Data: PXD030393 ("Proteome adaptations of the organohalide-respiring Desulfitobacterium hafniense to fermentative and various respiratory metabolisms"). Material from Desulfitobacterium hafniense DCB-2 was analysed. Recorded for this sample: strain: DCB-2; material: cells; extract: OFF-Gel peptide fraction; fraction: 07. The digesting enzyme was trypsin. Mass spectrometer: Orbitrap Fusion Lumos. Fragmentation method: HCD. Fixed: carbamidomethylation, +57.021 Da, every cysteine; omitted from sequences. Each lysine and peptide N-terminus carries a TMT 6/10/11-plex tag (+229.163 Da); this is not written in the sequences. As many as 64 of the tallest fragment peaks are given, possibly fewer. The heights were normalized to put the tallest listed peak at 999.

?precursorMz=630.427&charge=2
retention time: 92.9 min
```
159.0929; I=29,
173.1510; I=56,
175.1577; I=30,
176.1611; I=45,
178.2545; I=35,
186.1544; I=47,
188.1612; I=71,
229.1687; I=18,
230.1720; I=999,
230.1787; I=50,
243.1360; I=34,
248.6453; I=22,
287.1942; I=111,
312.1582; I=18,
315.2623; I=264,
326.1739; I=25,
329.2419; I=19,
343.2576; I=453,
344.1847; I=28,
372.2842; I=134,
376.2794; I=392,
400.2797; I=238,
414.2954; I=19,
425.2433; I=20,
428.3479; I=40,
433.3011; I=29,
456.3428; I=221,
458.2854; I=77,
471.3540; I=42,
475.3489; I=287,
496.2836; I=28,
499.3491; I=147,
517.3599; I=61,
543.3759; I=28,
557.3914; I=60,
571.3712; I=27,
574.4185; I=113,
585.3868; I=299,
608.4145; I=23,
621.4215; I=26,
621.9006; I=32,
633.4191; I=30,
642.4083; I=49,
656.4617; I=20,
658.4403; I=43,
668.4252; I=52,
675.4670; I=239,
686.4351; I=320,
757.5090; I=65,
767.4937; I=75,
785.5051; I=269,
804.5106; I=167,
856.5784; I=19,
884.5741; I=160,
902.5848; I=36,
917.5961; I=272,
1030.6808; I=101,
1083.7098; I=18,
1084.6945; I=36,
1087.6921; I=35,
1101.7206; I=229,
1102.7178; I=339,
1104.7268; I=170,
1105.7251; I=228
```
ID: LLETVVK
Est. probability: 0.50
Other possibilities: LIETVVK, probability 0.50
I/L variants: identical fragment masses.
Measured neutral mass: 1258.839 Da
Labelled peaks (best match): [(376.28, "y1"), (475.35, "y2"), (574.42, "y3"), (675.47, "y4"), (804.51, "y5"), (917.60, "y6"), (343.26, "b1"), (456.34, "b2"), (585.39, "b3"), (686.44, "b4"), (785.51, "b5"), (884.57, "b6"), (658.44, "y4-NH3"), (668.43, "b4-H2O"), (767.49, "b5-H2O"), (315.26, "a1"), (428.35, "a2"), (557.39, "a3"), (757.51, "a5"), (856.58, "a6"), (621.42, "precursor-H2O 2+"), (243.14, "int LE"), (326.17, "int LET-H2O"), (344.18, "int LET"), (230.17, "whole tag")]